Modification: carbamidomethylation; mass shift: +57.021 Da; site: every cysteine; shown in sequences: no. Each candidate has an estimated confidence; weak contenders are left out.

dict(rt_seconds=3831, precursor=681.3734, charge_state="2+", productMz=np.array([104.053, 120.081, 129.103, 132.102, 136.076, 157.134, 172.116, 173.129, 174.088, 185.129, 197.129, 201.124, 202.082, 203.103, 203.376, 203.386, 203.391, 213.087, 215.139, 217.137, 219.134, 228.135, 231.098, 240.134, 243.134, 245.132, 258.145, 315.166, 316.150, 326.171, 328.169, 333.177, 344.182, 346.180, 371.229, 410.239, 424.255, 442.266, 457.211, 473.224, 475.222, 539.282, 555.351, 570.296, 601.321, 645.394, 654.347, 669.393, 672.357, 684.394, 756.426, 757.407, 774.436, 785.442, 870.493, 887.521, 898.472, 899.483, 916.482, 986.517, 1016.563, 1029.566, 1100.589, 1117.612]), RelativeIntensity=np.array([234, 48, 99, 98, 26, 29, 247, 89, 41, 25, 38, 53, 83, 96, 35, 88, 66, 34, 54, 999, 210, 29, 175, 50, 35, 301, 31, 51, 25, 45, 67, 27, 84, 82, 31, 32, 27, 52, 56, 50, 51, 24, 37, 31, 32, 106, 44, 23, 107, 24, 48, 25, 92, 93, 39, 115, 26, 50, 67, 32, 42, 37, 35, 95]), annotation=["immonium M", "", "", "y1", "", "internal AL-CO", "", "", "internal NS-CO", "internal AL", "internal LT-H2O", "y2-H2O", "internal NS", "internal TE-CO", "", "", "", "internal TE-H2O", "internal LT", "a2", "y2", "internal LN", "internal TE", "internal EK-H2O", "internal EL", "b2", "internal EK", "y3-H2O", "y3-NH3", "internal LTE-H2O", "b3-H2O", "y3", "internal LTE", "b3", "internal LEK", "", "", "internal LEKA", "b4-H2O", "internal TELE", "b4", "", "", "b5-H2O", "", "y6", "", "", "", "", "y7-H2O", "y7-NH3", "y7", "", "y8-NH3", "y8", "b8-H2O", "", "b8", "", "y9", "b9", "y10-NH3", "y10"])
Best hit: MLTELEKALNSI (0.99)
Mods: none | Calculated mass: 1360.7272 Da | Share of listed intensity explained: 77% | Backbone bonds with an ion: 9 of 11 | Protein: Protein S100-A8 (S100A8, P05109) | Protein's organism: Homo sapiens | Stretches of unproven order: M1-L2, K7-A8

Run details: The biological material was derived from Homo sapiens. Conditions of this sample: strain: HEK293; material: cells; method: SILAC labelling; fraction: 01. How were the ions fragmented? By HCD.